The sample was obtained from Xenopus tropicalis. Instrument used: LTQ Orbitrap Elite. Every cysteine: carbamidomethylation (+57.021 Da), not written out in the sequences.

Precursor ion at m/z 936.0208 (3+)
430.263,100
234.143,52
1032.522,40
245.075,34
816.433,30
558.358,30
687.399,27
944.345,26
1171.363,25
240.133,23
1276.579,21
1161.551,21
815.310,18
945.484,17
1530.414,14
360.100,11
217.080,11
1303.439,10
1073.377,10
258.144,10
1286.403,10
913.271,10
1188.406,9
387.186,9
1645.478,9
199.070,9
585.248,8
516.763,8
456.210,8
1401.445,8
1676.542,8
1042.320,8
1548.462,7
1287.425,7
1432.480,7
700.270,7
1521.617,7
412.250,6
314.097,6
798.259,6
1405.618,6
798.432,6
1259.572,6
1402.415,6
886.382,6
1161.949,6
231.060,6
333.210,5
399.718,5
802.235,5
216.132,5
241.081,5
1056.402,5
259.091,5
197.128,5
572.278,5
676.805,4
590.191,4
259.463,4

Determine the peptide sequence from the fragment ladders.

For precursor m/z 936.0208 and charge 3+: neutral mass 2805.041 Da.

y series read C-terminus first; origin at water plus a proton (19.018):
y2 234.143: +215.125 = tentatively K + S, order unknown
y3 333.210: +99.067 = V
y4 430.263: +97.053 = P
y5 558.358: +128.095 = K
y6 687.399: +129.041 = E
y7 816.433: +129.034 = E
y8 945.484: +129.051 = E
y9 1032.522: +87.038 = S
y10 1161.551: +129.029 = E
y11 1276.579: +115.028 = D
y12 1405.618: +129.039 = E
Final y -> MH+: 1400.43 = an open gap

With a proton (1.007) as the starting point, the b ladder from the N-terminus reads:
b2 258.144: +257.137 = tentatively E + K, or R + T, order unknown
b3 387.186: +129.042 = E
b? 798.259: +411.073 = an open gap
b? 913.271: +115.012 = D
b? 1042.320: +129.049 = E
b? 1171.363: +129.043 = E
b? 1286.403: +115.040 = D

Joining the ladders at b 1286.403 and y 1405.618: 115.03 = D

That gives {257.137}E{411.073}DEEDDEDESEEEKPV{215.125}; these steps do not settle the rest.

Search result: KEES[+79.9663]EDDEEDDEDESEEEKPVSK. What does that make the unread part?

257.137 Da is KE, whose residues add up to 257.138.
411.073 Da is S[+79.9663]ED, whose residues add up to 411.068.
215.125 Da is SK, whose residues add up to 215.127.
Peptide mass: 2805.040 Da (calculated).

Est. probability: 0.99
Assigned peaks: 234.14 y2, 333.21 y3, 430.26 y4, 558.36 y5, 687.40 y6, 816.43 y7, 945.48 y8, 1032.52 y9, 516.76 y9^2+, 1161.55 y10, 1276.58 y11, 1405.62 y12, 258.14 b2, 387.19 b3, 798.26 b6, 913.27 b7, 1042.32 b8, 1171.36 b9, 1286.40 b10, 1645.48 b13, 216.13 y2-H2O, 412.25 y4-H2O, 798.43 y7-H2O, 399.72 y7-H2O^2+, 572.28 y10-H2O^2+, 1259.57 y11-NH3, 240.13 b2-H2O, 456.21 b4-H3PO4, 585.25 b5-H3PO4, 700.27 b6-H3PO4, 815.31 b7-H3PO4, 944.35 b8-H3PO4, 1073.38 b9-H3PO4, 1188.41 b10-H3PO4, 1303.44 b11-H3PO4, 1432.48 b12-H3PO4, 1676.54 b14-H3PO4, 197.13 int. PV, 199.07 int. ES-H2O, 217.08 int. ES, 231.06 int. DD, 241.08 int. EE-H2O, 245.08 int. ED, 259.09 int. EE, 360.10 int. EDD, 1287.43 b10 isotope